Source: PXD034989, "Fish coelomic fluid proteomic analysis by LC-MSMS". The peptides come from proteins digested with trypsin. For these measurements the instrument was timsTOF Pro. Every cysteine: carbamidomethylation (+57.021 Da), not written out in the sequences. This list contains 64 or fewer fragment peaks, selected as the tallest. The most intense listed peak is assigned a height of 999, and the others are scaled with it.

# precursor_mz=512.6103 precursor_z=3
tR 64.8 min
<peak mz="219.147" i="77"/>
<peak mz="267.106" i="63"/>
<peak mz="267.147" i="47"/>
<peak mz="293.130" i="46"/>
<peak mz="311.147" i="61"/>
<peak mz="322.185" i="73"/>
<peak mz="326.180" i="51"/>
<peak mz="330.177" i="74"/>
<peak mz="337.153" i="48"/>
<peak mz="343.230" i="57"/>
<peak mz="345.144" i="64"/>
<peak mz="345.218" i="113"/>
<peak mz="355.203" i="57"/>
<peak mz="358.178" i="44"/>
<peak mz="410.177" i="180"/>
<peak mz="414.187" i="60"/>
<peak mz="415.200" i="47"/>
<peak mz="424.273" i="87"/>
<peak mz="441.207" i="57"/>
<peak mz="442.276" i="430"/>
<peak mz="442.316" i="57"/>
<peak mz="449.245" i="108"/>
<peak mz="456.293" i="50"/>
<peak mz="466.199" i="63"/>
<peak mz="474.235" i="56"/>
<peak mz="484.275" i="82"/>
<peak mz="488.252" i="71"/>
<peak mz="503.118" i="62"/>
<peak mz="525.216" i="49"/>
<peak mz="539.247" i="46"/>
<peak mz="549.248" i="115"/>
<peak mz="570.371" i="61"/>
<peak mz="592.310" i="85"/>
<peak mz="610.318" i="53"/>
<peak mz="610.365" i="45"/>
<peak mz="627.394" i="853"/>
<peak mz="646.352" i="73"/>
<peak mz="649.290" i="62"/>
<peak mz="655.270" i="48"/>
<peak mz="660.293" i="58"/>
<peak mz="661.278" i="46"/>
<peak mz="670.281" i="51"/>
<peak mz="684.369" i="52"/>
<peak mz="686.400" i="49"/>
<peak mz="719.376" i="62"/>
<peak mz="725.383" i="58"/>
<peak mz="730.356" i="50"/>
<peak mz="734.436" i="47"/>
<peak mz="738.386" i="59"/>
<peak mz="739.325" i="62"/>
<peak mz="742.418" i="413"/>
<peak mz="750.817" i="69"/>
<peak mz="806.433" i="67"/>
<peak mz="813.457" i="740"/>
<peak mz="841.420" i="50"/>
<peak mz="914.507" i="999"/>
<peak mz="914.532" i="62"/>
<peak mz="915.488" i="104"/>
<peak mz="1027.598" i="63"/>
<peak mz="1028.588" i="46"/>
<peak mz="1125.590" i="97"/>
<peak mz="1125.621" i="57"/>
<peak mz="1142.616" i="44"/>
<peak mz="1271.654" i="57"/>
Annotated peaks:
442.276: y4
570.371: y5 +K
627.394: y6 +G
742.418: y7 +D
813.457: y8 +A
914.507: y9 +T
1027.598: y10 +I
1142.616: y11 +D
610.365: y6-NH3
449.245: y9-NH3++
1125.590: y11-NH3
219.147: a2
Candidate: VFFDITADGKPLGR
Estimated probability: 99%
Alternatives: none
Elemental formula: C71H110N18O20
Calculated mass: 1534.8144 Da
Explained intensity: 54%
Bonds covered: 8 of 13
Neutral mass: 1534.809 Da
Order taken from the database: V1-F3, P11-R14